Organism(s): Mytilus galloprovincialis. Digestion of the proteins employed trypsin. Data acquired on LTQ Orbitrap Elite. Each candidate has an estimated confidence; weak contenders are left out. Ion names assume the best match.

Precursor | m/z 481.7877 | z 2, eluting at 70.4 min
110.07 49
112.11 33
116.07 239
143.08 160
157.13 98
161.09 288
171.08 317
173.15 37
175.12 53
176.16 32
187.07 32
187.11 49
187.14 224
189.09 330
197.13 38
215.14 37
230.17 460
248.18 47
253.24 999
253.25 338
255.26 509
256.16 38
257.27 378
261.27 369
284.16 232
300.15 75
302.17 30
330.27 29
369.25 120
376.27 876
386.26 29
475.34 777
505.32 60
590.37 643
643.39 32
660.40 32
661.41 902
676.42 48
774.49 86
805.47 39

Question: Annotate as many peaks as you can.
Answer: y1 +K(tmt) at 376.27; y2 +V at 475.34; y3 +D at 590.37; y4 +A at 661.41; y5 +I at 774.49; b2 +ST at 189.09; b3 +I at 302.17; y4-H2O at 643.39; b2-H2O at 171.08; b3-H2O at 284.16; a2 at 161.09; internal AD at 187.07; internal TI-CO at 187.14; internal TI-H2O at 197.13; internal TI at 215.14; internal IAD at 300.15; intact tag at 230.17

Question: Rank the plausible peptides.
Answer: STIADVK(tmt)
Chance of being right: 99%

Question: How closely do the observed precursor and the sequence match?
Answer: From the calculated m/z, 481.7896, an error of -4.0 ppm follows.

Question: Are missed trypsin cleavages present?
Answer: None present.